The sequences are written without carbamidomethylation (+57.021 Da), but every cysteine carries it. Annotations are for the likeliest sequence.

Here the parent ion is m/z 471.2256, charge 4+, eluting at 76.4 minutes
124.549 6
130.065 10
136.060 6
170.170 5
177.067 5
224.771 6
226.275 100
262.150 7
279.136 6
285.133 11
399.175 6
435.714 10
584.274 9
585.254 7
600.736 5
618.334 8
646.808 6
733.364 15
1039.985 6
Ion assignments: y(2) at 262.150, b(2) at 285.133, b(3) at 399.175, y(7)^2 at 435.714, b(4) at 585.254, y(5) at 618.334, y(6) at 733.364
Best match: FHNWLENAHDWAVSR
Estimated probability: 99%
Runners-up: nothing close
Modifications: none
Chemical formula: C86H116N26O23
Monoisotopic mass: 1880.8707 Da
Precursor error: +1.4 ppm
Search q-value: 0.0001
Organism: Chlamydomonas reinhardtii
Order taken from the database: F1-H2, L5-A8, W11-V13, S14-R15

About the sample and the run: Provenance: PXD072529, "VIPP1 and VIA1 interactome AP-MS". Species in the dataset: Synechocystis sp. PCC 6803 and Chlamydomonas reinhardtii. The study identifies interaction partners of the chloroplast protein VIA1 and the thylakoid remodelling factor VIPP1, using FLAG and anti-VIPP1 co-immunoprecipitation with mass spectrometry in Chlamydomonas reinhardtii under standard and high light, in wild type and via1 backgrounds, with bead-only or untagged controls. A FLAG IP of a tagged VIA1 ortholog in Synechocystis sp. PCC 6803 tests conservation. Digestion protease: trypsin. How were the ions fragmented? By HCD.